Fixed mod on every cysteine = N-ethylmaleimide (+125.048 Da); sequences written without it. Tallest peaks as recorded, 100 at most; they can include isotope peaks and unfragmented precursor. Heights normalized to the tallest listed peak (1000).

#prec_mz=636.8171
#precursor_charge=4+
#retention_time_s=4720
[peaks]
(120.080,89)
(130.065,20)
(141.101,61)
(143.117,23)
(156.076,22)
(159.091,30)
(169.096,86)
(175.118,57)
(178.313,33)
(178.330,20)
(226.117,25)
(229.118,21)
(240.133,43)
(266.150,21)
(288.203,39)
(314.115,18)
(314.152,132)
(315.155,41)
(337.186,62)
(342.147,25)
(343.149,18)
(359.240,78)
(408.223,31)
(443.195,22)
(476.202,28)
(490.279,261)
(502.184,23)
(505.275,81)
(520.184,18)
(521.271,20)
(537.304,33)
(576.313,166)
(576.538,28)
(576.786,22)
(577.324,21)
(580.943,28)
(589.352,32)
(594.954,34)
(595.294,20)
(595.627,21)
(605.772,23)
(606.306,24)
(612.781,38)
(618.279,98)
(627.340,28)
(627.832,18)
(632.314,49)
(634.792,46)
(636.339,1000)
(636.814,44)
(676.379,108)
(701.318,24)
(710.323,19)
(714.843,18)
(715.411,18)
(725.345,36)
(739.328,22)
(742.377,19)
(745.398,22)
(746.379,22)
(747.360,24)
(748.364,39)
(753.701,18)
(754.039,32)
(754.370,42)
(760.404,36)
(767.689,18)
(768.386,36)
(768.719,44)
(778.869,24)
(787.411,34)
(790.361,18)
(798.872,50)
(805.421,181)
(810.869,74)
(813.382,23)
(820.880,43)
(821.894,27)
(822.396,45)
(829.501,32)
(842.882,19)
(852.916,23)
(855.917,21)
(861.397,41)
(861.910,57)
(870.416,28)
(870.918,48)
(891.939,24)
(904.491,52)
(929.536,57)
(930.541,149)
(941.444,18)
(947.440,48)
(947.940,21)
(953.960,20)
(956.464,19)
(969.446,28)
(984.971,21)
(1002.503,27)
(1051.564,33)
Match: unidentified

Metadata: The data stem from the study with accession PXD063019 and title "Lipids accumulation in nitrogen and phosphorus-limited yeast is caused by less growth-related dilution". Species listed for the study: Yarrowia lipolytica and Rhodotorula toruloides. Cleaved with trypsin. Ion dissociation was performed by HCD.